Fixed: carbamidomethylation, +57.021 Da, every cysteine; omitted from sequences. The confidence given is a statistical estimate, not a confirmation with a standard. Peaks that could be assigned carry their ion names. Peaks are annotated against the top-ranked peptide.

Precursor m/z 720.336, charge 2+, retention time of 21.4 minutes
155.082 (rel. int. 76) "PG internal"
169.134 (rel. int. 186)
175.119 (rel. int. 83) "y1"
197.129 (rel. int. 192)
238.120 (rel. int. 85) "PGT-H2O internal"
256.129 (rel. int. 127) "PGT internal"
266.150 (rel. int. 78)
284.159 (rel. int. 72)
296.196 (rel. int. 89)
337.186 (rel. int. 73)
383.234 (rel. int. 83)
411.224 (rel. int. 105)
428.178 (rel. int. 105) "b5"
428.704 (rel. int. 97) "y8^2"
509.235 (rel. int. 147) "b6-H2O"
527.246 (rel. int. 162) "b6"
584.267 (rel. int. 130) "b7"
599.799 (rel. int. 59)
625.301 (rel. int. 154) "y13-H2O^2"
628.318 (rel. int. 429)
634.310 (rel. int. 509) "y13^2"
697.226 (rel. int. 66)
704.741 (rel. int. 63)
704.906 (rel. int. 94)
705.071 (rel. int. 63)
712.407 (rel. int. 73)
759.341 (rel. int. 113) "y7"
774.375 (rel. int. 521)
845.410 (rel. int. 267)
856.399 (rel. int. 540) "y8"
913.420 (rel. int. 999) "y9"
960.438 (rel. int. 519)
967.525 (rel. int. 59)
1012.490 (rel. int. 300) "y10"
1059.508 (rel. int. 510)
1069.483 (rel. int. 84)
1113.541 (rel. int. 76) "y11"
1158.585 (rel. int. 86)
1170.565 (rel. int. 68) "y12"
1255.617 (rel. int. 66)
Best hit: GDPGTVGPPGPM[+15.9949]GER (98%)
Formula: C59H94N18O22S
Calculated monoisotopic mass: 1438.6511 Da
Bonds covered: 8 of 14
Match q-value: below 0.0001
Organism: Mus musculus
Precursor neutral mass: 1438.657 Da

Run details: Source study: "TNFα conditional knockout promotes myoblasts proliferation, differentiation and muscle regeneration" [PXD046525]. Source organism: Mus musculus. Digestion: trypsin. The fragmentation method was HCD, and the measurements were made on Orbitrap Exploris 480.